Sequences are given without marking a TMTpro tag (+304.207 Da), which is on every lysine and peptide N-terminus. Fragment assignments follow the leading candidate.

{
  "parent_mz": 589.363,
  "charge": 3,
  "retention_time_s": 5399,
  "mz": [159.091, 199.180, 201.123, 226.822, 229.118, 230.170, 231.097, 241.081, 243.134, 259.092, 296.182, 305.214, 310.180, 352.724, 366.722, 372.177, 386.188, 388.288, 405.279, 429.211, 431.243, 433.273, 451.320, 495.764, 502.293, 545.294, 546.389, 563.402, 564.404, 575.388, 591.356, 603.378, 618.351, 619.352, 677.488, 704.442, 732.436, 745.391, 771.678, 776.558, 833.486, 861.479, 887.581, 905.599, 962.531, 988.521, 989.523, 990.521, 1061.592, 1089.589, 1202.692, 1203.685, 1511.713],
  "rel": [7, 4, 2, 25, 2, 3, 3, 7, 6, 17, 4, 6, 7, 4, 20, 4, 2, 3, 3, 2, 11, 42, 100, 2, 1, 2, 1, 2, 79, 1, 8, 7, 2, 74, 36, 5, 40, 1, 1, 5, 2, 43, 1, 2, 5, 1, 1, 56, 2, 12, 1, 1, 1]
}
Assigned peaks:
y1 451.320
y2 564.404
b2 619.352
b5 990.521
b4 861.479
b1 433.273
b3 732.436
y3 677.488
int. EE 259.092
b6 1089.589
a2 591.356
int. EE-18 241.081
W immonium 159.091
int. LE 243.134
cleaved tag 305.214
a5 962.531
a3 704.442
y4 776.558
int. LEE 372.177
int. EE-28 231.097
a1 405.279
a4 833.486
int. EV 229.118
int. EV-28 201.123
y5 905.599
int. WLE 429.211
a6 1061.592
y5-18 887.581
Candidate peptides:
1. QWLEEVLLK	99%
Molecular formula: C71[13C]14H138N14[15N]4O21
Share of listed intensity explained: 84%
Backbone bonds with an ion: 8 of 8
Neutral mass: 1765.067 Da

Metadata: Proteolysis was carried out with trypsin. These spectra were measured on Orbitrap Fusion Lumos.